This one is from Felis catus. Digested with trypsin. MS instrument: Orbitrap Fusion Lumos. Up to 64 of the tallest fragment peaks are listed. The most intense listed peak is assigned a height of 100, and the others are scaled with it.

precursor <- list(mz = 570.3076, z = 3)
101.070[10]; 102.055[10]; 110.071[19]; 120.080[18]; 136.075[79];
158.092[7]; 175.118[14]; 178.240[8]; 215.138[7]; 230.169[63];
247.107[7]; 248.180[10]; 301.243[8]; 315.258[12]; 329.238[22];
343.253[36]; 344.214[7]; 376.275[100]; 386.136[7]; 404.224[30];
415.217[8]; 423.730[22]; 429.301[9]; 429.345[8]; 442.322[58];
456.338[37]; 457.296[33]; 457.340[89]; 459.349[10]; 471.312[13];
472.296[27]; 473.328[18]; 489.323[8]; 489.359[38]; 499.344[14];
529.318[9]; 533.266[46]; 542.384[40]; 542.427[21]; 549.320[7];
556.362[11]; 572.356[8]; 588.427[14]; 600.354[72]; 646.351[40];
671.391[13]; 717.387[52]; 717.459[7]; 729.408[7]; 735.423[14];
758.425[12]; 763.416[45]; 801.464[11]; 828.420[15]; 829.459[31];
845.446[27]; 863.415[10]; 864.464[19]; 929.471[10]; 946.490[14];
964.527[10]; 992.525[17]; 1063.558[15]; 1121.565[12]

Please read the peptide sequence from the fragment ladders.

Precursor record: m/z 570.3076 | charge 3+ | neutral mass 1707.901 Da.

From the C-terminus, the y series, with water plus one proton (19.018) as its origin:
y1 175.118: +156.100 = R
y ion 404.224: +229.106 = a gap that may be Q + T (this step gives no order)
y ion 533.266: +129.042 = E
y ion 646.351: +113.085 = L/I
y ion 717.387: +71.036 = A
y ion 845.446: +128.059 = Q
y ion 946.490: +101.044 = T
From: last y ion; to: whole peptide (MH+); difference: 762.42 = an unread stretch

The b-ion series, read from the N-terminus, with a start of 1.007 (one proton):
b1 343.253: +342.246 = L/I with the terminal +229.16
b2 472.296: +129.043 = E
b3 600.354: +128.058 = Q
b4 763.416: +163.062 = Y
b5 864.464: +101.048 = T
b6 992.525: +128.061 = Q
b7 1063.558: +71.033 = A

The steps fix [+229.1629]-LEQYTQALE[229.106 Da]R, where a mass stands for residues that they leave open. Leu and Ile weigh the same, so both are written L.

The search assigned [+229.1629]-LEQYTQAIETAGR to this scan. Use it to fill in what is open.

TAG weighs 229.106, for the gap of 229.106.
Calculated mass 1707.899 Da; observed 1707.901 Da.

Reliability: almost certain
Identified fragments: immonium Q 101.070; immonium E 102.055; immonium Y 136.075; y1-NH3 158.092; y1 175.118; intact tag 230.169; a1 315.258; b1 343.253; y4 404.224; AIET internal 415.217; b2 472.296; y5 533.266; a3 572.356; b3 600.354; y6 646.351; y7 717.387; a4 735.423; b4 763.416; y8-NH3 828.420; y8 845.446; b5 864.464; y9-NH3 929.471; y9 946.490; a6 964.527; b6 992.525; b7 1063.558